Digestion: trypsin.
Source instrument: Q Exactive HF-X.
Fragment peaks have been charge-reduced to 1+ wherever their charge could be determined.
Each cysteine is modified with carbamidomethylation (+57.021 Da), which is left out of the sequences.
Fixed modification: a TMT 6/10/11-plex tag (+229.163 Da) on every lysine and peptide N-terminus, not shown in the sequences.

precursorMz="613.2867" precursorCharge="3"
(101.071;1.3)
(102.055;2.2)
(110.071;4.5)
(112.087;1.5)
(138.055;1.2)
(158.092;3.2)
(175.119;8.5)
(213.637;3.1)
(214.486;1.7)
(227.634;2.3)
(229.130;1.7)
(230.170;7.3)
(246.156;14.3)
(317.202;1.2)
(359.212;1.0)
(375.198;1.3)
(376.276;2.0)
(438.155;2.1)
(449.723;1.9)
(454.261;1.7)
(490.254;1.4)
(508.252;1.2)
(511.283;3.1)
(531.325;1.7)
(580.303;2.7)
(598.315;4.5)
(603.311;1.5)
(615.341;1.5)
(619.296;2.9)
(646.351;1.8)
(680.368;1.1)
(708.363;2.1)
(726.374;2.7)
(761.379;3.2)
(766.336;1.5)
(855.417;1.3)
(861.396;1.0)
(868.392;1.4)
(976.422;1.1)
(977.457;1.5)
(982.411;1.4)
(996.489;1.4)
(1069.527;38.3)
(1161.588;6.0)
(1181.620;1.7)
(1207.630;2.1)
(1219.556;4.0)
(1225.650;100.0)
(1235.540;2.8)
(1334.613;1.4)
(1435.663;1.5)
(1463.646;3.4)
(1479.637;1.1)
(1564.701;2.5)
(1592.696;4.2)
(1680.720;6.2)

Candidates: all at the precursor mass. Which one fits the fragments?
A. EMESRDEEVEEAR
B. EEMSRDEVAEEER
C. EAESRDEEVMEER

The answer is A.

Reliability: 99%
Ions assigned: 175.12 [y1 +R]; 246.16 [y2 +A]; 375.20 [y3 +E]; 603.31 [y5 +VE]; 861.40 [y7 +EE]; 976.42 [y8 +D]; 1219.56 [y10 +SR]; 1479.64 [y12 +ME]; 359.21 [b1 +E]; 490.25 [b2 +M]; 619.30 [b3 +E]; 977.46 [b6 +SRD]; 1235.54 [b8 +EE]; 1334.61 [b9 +V]; 1463.65 [b10 +E]; 1592.70 [b11 +E]; 158.09 [y1-NH3]; 229.13 [y2-NH3]; 1435.66 [a10]; 1564.70 [a11]; 102.06 [immonium E]; 112.09 [immonium R-NH3]; 230.17 [cleaved tag]